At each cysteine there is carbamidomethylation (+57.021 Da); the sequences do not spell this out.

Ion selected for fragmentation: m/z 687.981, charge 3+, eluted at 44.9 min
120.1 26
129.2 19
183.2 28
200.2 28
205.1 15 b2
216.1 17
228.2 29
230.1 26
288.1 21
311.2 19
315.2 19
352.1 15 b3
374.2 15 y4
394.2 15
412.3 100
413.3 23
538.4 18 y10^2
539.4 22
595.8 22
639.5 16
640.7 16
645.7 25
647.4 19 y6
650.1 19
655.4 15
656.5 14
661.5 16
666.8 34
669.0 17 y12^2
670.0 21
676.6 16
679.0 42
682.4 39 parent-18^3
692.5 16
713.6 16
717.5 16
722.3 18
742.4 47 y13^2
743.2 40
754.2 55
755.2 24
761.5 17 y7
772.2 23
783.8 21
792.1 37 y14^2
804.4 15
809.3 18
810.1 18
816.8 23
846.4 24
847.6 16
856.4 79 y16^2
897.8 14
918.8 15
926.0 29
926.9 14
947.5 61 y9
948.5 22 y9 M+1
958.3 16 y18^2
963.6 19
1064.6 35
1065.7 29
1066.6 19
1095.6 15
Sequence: M(ox)GM(ox)GAVFFNKGENCIAAGR (99%)
Mods: oxidation on M1 and oxidation on M3
Elemental formula: C86H136N26O27S3
Calculated mass: 2060.9230 Da
Share of listed intensity explained: 26%
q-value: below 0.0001
Neutral mass: 2060.921 Da

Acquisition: Digestion protease: trypsin. The spectra were recorded on Orbitrap Eclipse. MS2 resolution: low (0.5 m/z tolerance).